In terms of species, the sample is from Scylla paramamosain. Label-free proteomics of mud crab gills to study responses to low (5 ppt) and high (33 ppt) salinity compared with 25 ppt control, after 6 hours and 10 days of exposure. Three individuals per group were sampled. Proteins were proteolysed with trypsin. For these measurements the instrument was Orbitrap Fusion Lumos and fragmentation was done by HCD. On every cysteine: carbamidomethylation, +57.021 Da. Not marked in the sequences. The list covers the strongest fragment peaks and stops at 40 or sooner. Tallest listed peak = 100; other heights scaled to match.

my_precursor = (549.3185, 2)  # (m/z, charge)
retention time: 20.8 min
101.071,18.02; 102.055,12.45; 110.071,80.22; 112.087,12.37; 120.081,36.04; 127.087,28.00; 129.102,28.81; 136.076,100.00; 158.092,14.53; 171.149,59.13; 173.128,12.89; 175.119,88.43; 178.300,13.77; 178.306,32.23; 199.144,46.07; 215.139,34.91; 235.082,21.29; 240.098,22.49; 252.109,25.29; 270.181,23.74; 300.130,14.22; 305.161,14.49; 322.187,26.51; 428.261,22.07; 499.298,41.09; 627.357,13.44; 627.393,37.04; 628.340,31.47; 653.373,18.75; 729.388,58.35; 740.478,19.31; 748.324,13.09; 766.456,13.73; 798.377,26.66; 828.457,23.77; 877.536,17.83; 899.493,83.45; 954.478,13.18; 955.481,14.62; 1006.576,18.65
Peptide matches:
  VVAVTGPEAVR 99%
Formula: C48H84N14O15
Monoisotopic mass: 1096.6241 Da
Explained intensity: 37%
Organism: Scylla paramamosain
Precursor neutral mass: 1096.622 Da
Residues whose order the peaks leave open: G6-V10
Explained peaks:
ion	m/z
y1	175.119
y9	899.493
a2	171.149
y7	729.388
b2	199.144
y6	628.340
y8	828.457
b3	270.181
y1-NH3	158.092
imm. E	102.055
imm. R-NH3	112.087